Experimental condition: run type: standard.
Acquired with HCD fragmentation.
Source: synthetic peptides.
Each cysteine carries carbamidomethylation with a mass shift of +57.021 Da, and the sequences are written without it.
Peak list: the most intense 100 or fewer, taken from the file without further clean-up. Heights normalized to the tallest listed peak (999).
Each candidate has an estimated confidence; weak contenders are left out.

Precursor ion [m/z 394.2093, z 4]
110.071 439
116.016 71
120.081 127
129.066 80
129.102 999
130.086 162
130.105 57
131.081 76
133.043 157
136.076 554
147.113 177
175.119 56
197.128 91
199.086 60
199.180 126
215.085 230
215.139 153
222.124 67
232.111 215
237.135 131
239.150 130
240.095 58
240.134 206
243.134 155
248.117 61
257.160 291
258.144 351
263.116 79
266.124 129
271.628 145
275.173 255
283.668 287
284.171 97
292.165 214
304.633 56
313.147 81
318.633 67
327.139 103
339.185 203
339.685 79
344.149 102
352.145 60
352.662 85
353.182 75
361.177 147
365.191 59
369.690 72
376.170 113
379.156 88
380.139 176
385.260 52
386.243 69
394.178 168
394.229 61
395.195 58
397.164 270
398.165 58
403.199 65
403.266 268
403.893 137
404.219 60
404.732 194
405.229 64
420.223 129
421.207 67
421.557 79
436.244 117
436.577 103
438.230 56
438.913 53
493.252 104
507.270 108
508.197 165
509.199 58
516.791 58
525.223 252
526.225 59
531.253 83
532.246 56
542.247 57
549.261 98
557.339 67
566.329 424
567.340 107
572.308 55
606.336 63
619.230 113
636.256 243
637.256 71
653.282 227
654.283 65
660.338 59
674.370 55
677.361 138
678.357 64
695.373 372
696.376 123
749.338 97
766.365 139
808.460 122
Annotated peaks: 147.113: y1 +K, 275.173: y2 +Q, 403.266: y3 +K, 566.329: y4 +Y, 283.668: y4^2, 695.373: y5 +E, 808.460: y6 +L, 404.732: y6^2, 438.913: y10^3, 397.164: b3 +CVH, 199.086: b3^2, 525.223: b4 +Q, 263.116: b4^2, 653.282: b5 +Q, 766.365: b6 +L, 129.102: y1-18, 130.086: y1-17, 257.160: y2-18, 258.144: y2-17, 386.243: y3-17, 677.361: y5-18, 339.185: y5-18^2, 516.791: y8-17^2, 379.156: b3-18, 508.197: b4-17, 636.256: b5-17, 318.633: b5-17^2, 749.338: b6-17, 133.043: a1, 232.111: a2, 215.139: internal-LE-28, 237.135: internal-VH, 243.134: internal-LE, 266.124: internal-HQ, 292.165: internal-YK, 365.191: internal-VHQ, 403.199: internal-EYK-18, 420.223: internal-YKQ, 421.207: internal-EYK, 493.252: internal-VHQQ, 507.270: internal-HQQL, 110.071: imm(H), 136.076: imm(Y), 130.105: y1-18 13C, 284.171: y4^2 13C, 339.685: y5-18^2 13C, 398.165: b3 13C, 509.199: b4-17 13C, 526.225: b4 13C, 637.256: b5-17 13C, 654.283: b5 13C, 696.376: y5 13C
Top hit: CVHQQLLEYKQK [almost certain]
Modified residues: only the fixed ones; Explained intensity: 68%; Cleavages seen: 10 of 11